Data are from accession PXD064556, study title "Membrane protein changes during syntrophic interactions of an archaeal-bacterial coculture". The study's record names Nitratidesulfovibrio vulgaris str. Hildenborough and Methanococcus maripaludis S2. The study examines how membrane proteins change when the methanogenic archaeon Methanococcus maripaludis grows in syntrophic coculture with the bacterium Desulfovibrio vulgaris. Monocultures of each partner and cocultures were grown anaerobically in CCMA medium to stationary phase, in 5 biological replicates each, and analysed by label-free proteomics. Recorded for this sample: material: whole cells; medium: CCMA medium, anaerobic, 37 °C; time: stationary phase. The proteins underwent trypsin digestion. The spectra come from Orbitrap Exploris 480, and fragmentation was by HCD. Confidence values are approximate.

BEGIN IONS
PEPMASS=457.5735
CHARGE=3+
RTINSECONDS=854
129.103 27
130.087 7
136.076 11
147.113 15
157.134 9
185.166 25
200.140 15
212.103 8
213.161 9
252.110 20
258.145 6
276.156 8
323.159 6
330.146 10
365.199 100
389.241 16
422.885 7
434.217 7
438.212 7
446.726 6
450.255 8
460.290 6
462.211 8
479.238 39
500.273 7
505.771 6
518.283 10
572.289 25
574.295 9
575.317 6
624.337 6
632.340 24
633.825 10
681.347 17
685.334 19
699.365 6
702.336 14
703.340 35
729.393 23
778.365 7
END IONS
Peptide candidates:
#1 NIDEFKEKYGK	strong
Elemental formula: C62H95N15O20
Monoisotopic mass: 1369.6878 Da
Matched intensity: 20%
Source protein: 5'-nucleotidase SurE (surE, Q6LYE0)
Protein positions: 250-260
Taxon: Methanococcus maripaludis
Order taken from the database: N1-I2, D3-E4, F5-K6, E7-G10
Explained peaks: 129.103 = y1-H2O; 130.087 = y1-NH3; 136.076 = imm. Y; 147.113 = y1; 200.140 = a2; 450.255 = y7++; 505.771 = y8-H2O++; 572.289 = y9++; 624.337 = y5
Looks chimeric with: NHLNPNYELEK/3 at m/z 457.56, with 252.110 = b2; 276.156 = y2; 389.241 = y3; 479.238 = b4; 518.283 = y4; 681.347 = y5